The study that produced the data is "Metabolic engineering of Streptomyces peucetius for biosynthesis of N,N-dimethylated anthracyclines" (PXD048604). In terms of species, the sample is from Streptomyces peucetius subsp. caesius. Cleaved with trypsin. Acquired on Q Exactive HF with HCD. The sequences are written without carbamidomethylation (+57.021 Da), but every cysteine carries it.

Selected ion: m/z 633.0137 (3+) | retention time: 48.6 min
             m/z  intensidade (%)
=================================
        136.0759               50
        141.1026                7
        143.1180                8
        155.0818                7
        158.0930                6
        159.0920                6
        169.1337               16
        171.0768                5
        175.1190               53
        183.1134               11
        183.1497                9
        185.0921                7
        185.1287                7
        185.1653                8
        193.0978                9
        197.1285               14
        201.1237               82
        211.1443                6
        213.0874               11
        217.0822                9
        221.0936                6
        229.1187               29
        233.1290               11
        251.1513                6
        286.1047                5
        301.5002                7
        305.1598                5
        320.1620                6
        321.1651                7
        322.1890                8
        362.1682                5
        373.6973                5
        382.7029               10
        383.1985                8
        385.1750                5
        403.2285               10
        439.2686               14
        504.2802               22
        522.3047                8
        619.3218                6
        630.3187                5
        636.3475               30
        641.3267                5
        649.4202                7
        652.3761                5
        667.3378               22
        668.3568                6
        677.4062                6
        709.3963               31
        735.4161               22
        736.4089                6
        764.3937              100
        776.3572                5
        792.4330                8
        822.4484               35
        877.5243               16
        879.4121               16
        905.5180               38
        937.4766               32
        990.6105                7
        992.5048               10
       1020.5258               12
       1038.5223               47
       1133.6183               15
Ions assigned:
* 136.08 = immonium Y
* 155.08 = internal GP
* 158.09 = y1-NH3
* 169.13 = internal PV-CO
* 175.12 = y1
* 183.15 = internal PI-CO
* 185.09 = internal DP-CO
* 197.13 = internal PV
* 201.12 = a2
* 211.14 = internal PI
* 213.09 = internal DP
* 229.12 = b2
* 362.17 = internal PYT
* 373.70 = y6-H2O 2+
* 382.70 = y6 2+
* 403.23 = y3
* 504.28 = y4
* 652.38 = b6
* 667.34 = y5
* 709.40 = b7
* 764.39 = y6
* 877.52 = a9
* 879.41 = y7
* 905.52 = b9
* 992.50 = y8
* 1133.62 = b11
Candidate peptides:
  LDGRPIGPVIDPYTIDR 99%
Calculated mass: 1896.0105 Da
Intensity explained: 60%
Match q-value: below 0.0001
Precursor neutral mass: 1896.019 Da
Order taken from the database: L1-D2, G3-I6, P8-V9, I15-D16
Likely co-fragmented peptide: DLTDSVNTVFR/2 at m/z 633.82, with y2 322.19, y4 522.30, y5 636.35, y6 735.42, y7 822.45, y8 937.48, y9 1038.52